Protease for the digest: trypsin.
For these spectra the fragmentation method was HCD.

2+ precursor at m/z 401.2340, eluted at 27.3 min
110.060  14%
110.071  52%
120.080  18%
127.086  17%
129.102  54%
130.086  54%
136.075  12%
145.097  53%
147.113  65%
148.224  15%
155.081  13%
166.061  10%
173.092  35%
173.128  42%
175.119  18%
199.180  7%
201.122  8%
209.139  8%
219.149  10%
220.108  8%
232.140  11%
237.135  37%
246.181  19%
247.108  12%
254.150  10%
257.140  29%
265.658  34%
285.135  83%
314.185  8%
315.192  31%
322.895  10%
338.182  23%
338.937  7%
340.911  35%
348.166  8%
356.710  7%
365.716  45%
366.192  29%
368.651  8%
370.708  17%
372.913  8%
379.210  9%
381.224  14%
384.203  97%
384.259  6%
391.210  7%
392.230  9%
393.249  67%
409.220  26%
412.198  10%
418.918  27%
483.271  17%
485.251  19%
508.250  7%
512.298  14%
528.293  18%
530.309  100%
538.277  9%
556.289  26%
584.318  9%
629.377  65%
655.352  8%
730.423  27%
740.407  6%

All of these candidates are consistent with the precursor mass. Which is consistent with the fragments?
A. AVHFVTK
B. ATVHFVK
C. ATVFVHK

Answer: B

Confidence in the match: secure, 99%
Identified fragments: 110.071 -> Imm-H, 120.080 -> Imm-F, 129.102 -> y1-18, 130.086 -> y1-17, 145.097 -> a2, 147.113 -> y1, 155.081 -> b2-18, 173.092 -> b2, 173.128 -> TV-28 internal, 201.122 -> TV internal, 209.139 -> VH-28 internal, 237.135 -> VH internal, 246.181 -> y2, 254.150 -> b3-18, 257.140 -> HF-28 internal, 265.658 -> y4^2+, 285.135 -> HF internal, 315.192 -> y5^2+, 338.182 -> TVH internal, 356.710 -> y6-18^2+, 365.716 -> y6^2+, 381.224 -> a4, 384.203 -> VHF internal, 391.210 -> b4-18, 392.230 -> p-18^2+, 393.249 -> y3, 409.220 -> b4, 483.271 -> VHFV internal, 485.251 -> TVHF internal, 512.298 -> y4-18, 528.293 -> a5, 530.309 -> y4, 538.277 -> b5-18, 556.289 -> b5, 629.377 -> y5, 655.352 -> b6, 730.423 -> y6